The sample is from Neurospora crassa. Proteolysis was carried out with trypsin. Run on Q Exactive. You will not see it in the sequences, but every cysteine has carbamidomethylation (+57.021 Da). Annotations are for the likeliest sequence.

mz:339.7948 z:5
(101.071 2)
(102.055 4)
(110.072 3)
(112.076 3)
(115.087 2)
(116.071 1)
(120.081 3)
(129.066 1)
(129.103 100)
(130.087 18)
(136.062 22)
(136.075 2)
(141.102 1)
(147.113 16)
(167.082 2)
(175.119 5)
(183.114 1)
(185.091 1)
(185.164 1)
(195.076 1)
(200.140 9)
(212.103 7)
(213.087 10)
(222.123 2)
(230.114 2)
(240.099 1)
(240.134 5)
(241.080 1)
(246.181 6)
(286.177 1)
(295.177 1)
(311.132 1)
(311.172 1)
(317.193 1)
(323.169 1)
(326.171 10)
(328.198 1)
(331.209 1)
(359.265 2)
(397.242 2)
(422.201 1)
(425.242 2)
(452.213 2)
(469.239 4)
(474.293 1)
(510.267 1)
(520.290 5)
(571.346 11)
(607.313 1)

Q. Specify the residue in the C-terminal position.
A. Lysine, written K.

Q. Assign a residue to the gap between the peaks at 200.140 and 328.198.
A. The match is glutamine (Q): gap 128.058, residue mass 128.059.

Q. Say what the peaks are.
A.
- 147.113: y1 +K
- 246.181: y2 +V
- 359.265: y3 +L
- 474.293: y4 +D
- 571.346: y5 +P
- 286.177: y5(2+)
- 520.290: y9(2+)
- 200.140: b2 +AK
- 328.198: b3 +Q
- 129.103: y1-H2O
- 130.087: y1-NH3
- 183.114: b2-NH3
- 311.172: b3-NH3
- 510.267: b5-H2O
- 326.171: internal-PDL
- 425.242: internal-PDLV
- 469.239: internal-KPNE
- 101.071: imm(Q)
- 102.055: imm(E)

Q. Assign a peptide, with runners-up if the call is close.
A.
* AKQEAKPNEKPDLVK (prob. 99%)

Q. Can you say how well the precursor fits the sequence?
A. Calculation gives m/z 339.7945, hence an error of +0.8 ppm.

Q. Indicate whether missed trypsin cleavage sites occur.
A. 1 missed, following K2.